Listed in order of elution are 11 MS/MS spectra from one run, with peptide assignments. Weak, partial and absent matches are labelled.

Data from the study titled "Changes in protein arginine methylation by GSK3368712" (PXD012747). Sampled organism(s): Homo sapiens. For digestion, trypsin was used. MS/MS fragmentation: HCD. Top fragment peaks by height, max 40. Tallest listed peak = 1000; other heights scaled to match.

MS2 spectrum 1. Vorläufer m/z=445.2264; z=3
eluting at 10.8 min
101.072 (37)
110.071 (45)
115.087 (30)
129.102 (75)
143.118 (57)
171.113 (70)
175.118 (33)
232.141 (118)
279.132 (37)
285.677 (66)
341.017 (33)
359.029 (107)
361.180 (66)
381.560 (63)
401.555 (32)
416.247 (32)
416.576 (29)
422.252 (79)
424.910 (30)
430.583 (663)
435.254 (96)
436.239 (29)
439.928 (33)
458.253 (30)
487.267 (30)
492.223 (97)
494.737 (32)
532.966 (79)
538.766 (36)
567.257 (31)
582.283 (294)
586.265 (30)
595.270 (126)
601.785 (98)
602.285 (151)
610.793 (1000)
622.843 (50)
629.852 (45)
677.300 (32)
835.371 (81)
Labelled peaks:
  101.072 imm. Q
  143.118 a2
  171.113 b2
  175.118 y1
  232.141 y2
  361.180 y3
  492.223 y4
  538.766 y10^2+
  582.283 y11^2+
  601.785 y12-H2O^2+
  602.285 y12-NH3^2+
  610.793 y12^2+
  677.300 y6
  835.371 y8
Plausible peptides: {"LGSGR[Dimethyl]GTGQMEGR": "85%"}
Calculated monoisotopic mass: 1332.6568 Da
Precursor error: +0.4 ppm
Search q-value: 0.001
Protein: Ras GTPase-activating protein-binding protein 2 (G3BP2, Q9UN86)
Order not shown by the fragments: G4-R5, G6-T7, G8-Q9

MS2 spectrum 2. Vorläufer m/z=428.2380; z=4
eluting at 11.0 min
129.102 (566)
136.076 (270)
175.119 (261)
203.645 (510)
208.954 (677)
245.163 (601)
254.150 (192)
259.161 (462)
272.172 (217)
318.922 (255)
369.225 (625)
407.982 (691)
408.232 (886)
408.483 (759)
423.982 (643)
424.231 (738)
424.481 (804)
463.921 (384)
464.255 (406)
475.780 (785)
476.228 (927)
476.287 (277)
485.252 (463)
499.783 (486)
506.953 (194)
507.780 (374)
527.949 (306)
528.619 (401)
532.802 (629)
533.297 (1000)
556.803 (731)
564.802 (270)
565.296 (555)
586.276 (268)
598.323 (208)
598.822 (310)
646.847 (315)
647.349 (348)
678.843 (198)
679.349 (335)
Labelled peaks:
  129.102 b2^2+
  175.119 y1
  272.172 y2
  369.225 y3
  423.982 precursor-NH3^4+
  424.231 precursor-NH3^4+ isotope
  424.481 precursor-NH3^4+ 2nd isotope
  475.780 y9-CH4SO^2+
  476.228 SM[Oxidation]R[Dimethyl]G internal
  485.252 y13^3+
  507.780 y9^2+
  527.949 y14^3+
  532.802 y10-CH4SO^2+
  564.802 y10^2+
  646.847 y12-CH4SO^2+
  647.349 y12-CH4SO^2+ isotope
  678.843 y12^2+
Plausible peptides: {"KKPPMNSM[Oxidation]R[Dimethyl]GGLPPR": "50%", "KKPPM[Oxidation]NSMR[Dimethyl]GGLPPR": "35%"}
The doubt is over which residue is modified.
Protein: RNA-binding protein EWS (EWSR1, Q01844)

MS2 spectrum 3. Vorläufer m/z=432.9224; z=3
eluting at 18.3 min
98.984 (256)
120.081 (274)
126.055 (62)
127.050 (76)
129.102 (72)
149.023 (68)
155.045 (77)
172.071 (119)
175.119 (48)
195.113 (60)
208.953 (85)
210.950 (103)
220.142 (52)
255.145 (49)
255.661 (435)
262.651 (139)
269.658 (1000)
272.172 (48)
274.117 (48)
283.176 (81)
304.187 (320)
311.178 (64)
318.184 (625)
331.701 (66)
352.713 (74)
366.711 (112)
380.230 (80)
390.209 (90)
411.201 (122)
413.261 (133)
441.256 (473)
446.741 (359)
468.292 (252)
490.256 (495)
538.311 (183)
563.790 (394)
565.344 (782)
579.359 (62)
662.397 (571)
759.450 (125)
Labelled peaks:
  175.119 y1
  195.113 PP internal
  255.145 y2-NH3
  269.658 b6^2+
  272.172 y2
  283.176 y5^2+
  318.184 b7^2+
  331.701 y6^2+
  366.711 b8^2+
  380.230 y7^2+
  413.261 a5
  441.256 b5
  468.292 y4
  538.311 b6
  565.344 y5
  662.397 y6
  759.450 y7
Plausible peptides: {"GR[Dimethyl]GAAPPPPPVPR": "85%"}
Calculated monoisotopic mass: 1295.7462 Da
Precursor error: -0.7 ppm
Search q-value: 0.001
Protein: KH domain-containing, RNA-binding, signal transduction-associated protein 1 (KHDRBS1, Q07666)
Order not shown by the fragments: G1-A5, P10-V11

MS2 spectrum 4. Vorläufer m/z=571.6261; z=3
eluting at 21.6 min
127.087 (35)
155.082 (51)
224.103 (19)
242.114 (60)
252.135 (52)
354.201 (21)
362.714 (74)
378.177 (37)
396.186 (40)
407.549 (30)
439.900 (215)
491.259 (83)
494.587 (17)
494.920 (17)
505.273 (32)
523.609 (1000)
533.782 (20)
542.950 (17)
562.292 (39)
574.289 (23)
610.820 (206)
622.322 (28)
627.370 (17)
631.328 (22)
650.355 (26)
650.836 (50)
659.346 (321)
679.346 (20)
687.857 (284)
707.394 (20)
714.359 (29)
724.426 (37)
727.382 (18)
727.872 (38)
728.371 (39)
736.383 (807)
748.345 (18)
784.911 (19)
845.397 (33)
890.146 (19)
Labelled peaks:
  127.087 GP-CO internal
  155.082 GP internal
  224.103 b3-H2O
  242.114 b3
  252.135 GPP internal
  354.201 y7-NH3^2+
  362.714 y7^2+
  378.177 b5-H2O
  396.186 b5
  491.259 y16^3+
  505.273 y10^2+
  523.609 y17^3+
  533.782 y11^2+
  562.292 y12^2+
  610.820 y13^2+
  627.370 y6
  650.836 y14-NH3^2+
  659.346 y14^2+
  679.346 y15-NH3^2+
  687.857 y15^2+
  707.394 y7-NH3
  724.426 y7
  727.872 y16-NH3^2+
  728.371 y16-NH3^2+ isotope
  736.383 y16^2+
  784.911 y17^2+
Plausible peptides: {"SGPPGPPGGPGMPPGGR[Dimethyl]GR": "75%", "SGPPGPPGGPGMPPGGRGR[Dimethyl]": "5%"}
The doubt is over which residue is modified.
Protein: Far upstream element-binding protein 2 (KHSRP, Q92945)

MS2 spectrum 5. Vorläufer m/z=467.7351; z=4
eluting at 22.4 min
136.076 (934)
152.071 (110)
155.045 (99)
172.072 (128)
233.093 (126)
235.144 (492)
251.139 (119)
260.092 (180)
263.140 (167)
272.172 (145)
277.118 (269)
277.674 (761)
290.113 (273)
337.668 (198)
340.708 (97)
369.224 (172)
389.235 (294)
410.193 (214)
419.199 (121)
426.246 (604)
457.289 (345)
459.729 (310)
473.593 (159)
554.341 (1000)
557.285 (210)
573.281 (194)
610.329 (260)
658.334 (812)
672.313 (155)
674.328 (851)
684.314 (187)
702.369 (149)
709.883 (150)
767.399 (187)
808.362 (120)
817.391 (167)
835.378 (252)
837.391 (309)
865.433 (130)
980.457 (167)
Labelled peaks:
  136.076 imm. Y
  155.045 b2-NH3
  172.072 b2
  272.172 y2
  277.674 y5^2+
  457.289 y4
  473.593 y13^3+
  554.341 y5
  709.883 y13^2+
  767.399 y14^2+
  835.378 b7-NH3
Plausible peptides: {"GNYDAFR[Dimethyl]GQGGYPGKPR": "35%"}

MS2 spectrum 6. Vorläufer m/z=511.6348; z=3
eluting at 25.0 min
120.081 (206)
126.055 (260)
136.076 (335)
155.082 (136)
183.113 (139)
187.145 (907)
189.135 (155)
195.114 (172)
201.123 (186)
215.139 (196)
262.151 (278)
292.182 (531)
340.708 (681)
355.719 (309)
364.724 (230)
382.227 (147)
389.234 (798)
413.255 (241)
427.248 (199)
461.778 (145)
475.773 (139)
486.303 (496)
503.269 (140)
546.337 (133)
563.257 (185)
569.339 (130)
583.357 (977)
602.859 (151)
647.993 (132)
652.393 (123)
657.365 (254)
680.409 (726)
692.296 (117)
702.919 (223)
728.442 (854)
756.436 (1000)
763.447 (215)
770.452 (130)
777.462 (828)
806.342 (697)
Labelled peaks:
  183.113 TV-H2O internal
  189.135 y1
  195.114 PP internal
  201.123 TV internal
  292.182 y5^2+
  340.708 y6^2+
  389.234 y7^2+
  427.248 b9^2+
  475.773 b10^2+
  486.303 y4
  583.357 y5
  602.859 y11^2+
  652.393 y12^2+
  657.365 b7
  680.409 y6
  702.919 y13^2+
  728.442 a8
  756.436 b8
  777.462 y7
Plausible peptides: {"GATVTR[Methyl]GVPPPPTVR[Methyl]": "85%"}
Calculated monoisotopic mass: 1531.8835 Da
Precursor error: -0.6 ppm
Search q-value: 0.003
Protein: KH domain-containing, RNA-binding, signal transduction-associated protein 1 (KHDRBS1, Q07666)
Order not shown by the fragments: G1-A2, T5-G7, P12-V14

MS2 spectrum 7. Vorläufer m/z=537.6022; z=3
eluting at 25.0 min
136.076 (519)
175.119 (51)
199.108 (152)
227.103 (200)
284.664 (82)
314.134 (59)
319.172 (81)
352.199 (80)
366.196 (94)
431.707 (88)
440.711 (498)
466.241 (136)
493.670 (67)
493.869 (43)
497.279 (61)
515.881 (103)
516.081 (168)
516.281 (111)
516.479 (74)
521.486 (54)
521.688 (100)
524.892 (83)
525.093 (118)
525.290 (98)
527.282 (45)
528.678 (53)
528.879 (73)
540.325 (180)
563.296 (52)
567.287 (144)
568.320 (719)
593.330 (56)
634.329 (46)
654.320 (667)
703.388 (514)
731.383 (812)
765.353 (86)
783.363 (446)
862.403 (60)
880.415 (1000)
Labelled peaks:
  136.076 imm. Y
  175.119 y1
  199.108 TP internal
  227.103 PE internal
  284.664 b6^2+
  314.134 PES internal
  319.172 y3
  366.196 b7^2+
  431.707 y8-H2O^2+
  440.711 y8^2+
  466.241 y4
  497.279 b5
  540.325 a6
  567.287 y5
  568.320 b6
  654.320 y6
  703.388 a7
  731.383 b7
  765.353 y7-H2O
  783.363 y7
  862.403 y8-H2O
  880.415 y8
Plausible peptides: {"GR[Dimethyl]GTPAYPESTFGSR": "80%"}

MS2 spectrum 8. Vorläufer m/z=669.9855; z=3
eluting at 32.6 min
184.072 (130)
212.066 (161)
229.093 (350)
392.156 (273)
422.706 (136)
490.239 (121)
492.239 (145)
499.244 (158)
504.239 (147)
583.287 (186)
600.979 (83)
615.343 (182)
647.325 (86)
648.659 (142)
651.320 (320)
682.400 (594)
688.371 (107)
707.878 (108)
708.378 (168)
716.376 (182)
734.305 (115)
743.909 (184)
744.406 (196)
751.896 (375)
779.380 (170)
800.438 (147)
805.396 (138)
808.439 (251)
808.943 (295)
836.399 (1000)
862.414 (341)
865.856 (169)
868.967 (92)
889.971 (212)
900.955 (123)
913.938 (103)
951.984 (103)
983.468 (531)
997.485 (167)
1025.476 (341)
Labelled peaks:
  229.093 GGGG internal
  422.706 b10-H2O^2+
  492.239 y10^2+
  504.239 b11-H2O^2+
  647.325 b7
  651.320 y7
  779.380 y8
  805.396 b9
  836.399 y9
  862.414 b10
  913.938 b20^2+
  983.468 y10
  997.485 a11
  1025.476 b11
Plausible peptides: {"GGGR[Dimethyl]GAYGTGYFGQGR[Dimethyl]GGGGY": "35%"}

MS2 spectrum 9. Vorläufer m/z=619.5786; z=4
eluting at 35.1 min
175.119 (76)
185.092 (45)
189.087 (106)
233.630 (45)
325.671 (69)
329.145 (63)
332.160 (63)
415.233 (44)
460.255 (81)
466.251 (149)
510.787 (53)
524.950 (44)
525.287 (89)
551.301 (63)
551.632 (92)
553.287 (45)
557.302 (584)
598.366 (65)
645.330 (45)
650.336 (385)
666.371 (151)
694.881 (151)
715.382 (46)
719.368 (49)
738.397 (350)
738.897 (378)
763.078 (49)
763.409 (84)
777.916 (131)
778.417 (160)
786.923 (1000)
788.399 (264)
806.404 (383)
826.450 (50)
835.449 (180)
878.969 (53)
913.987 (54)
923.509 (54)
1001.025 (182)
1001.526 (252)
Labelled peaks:
  175.119 y1
  185.092 SP internal
  189.087 b2
  233.630 y4^2+
  325.671 y6^2+
  329.145 b4-H2O
  332.160 PFS internal
  460.255 KPFS internal
  466.251 y4
  524.950 y15^3+
  553.287 y5
  557.302 y16^3+
  650.336 y6
  666.371 y12^2+
  694.881 y13^2+
  719.368 b7
  738.397 y14^2+
  738.897 y14^2+ isotope
  763.078 y22^3+
  763.409 y22^3+ isotope
  777.916 y15-H2O^2+
  778.417 y15-NH3^2+
  786.923 y15^2+
  788.399 b8-H2O
  806.404 b8
  826.450 y16-H2O^2+
  835.449 y16^2+
  878.969 y17^2+
  1001.025 y19^2+
  1001.526 y19^2+ isotope
Plausible peptides: {"STSAKPFSPPSGPGR[Dimethyl]FPVPSPGHR": "80%"}

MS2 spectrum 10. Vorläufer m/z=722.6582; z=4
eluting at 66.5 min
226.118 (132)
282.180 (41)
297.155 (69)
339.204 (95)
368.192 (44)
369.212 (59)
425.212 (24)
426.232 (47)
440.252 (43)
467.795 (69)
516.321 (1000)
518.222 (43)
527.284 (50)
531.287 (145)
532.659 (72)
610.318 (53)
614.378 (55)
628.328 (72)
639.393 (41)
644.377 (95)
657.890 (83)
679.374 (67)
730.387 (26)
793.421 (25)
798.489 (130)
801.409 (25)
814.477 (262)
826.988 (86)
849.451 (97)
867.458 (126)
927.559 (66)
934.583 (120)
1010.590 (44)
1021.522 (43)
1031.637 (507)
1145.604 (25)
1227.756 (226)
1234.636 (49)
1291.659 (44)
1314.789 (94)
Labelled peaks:
  226.118 APG internal
  282.180 PAL internal
  297.155 AAPG internal
  339.204 PLQ internal
  368.192 PGAAA internal
  369.212 PALS internal
  425.212 PGAAAG internal
  426.232 SPLQ internal
  440.252 PLQT internal
  467.795 y8^2+
  516.321 y9^2+
  527.284 b5
  532.659 y15^3+
  610.318 b6-H2O
  614.378 y11^2+
  628.328 b6
  639.393 y5
  657.890 y12^2+
  798.489 y15^2+
  826.988 y16^2+
  849.451 b9-H2O
  867.458 b9
  934.583 y8
  1010.590 y21^2+
  1021.522 b11
  1031.637 y9
  1145.604 b13-H2O
  1227.756 y11
  1234.636 b14
  1291.659 b15
  1314.789 y12
Plausible peptides: {"TSPLQTPAAPGAAAGPALSPVPPVVHLTLR as its M+1 isotope": "90%"}
Calculated monoisotopic mass: 2885.6127 Da
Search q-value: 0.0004
Protein: Apoptosis regulator Bcl-2 (BCL2, P10415)
Order not shown by the fragments: T1-Q5, P7-A9, P10-G11, P16-L18, P20-V21, P23-V25, H26-R30

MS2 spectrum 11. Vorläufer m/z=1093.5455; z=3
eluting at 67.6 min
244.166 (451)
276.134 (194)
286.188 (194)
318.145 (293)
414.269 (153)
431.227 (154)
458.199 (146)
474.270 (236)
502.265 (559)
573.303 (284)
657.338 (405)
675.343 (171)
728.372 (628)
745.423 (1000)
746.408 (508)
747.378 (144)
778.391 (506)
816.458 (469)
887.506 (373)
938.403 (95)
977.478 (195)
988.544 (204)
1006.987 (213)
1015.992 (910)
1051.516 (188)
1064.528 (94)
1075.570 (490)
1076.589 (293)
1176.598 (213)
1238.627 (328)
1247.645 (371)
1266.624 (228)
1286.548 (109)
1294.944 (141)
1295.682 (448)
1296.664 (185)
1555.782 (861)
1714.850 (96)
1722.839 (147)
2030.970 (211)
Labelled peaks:
  244.166 y2
  276.134 b3
  318.145 PGY internal
  414.269 y4
  431.227 PGYI internal
  502.265 PGYIA internal
  657.338 b8-H2O
  675.343 b8
  728.372 b9-H2O
  745.423 y7
  778.391 y15^2+
  816.458 y8
  887.506 y9
  988.544 y10
  1006.987 y20-H2O^2+
  1015.992 y20^2+
  1051.516 y21^2+
  1075.570 y11
  1176.598 b13
  1238.627 y12
  1247.645 b14
  1266.624 y25^2+
  1295.682 y13
  1555.782 y15
  1722.839 b19
  2030.970 y20
Plausible peptides: {"GAFVGATAAPGYIAPGYGTPYGYSTAAPAYGLPK as its M+1 isotope": "90%"}
Calculated monoisotopic mass: 3276.6132 Da
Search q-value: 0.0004
Protein: Spermatid perinuclear RNA-binding protein (STRBP, Q96SI9)
Order not shown by the fragments: G1-F3, V4-A8, P10-I13, P15-T19, P20-Y21, P28-Y30, G31-L32, P33-K34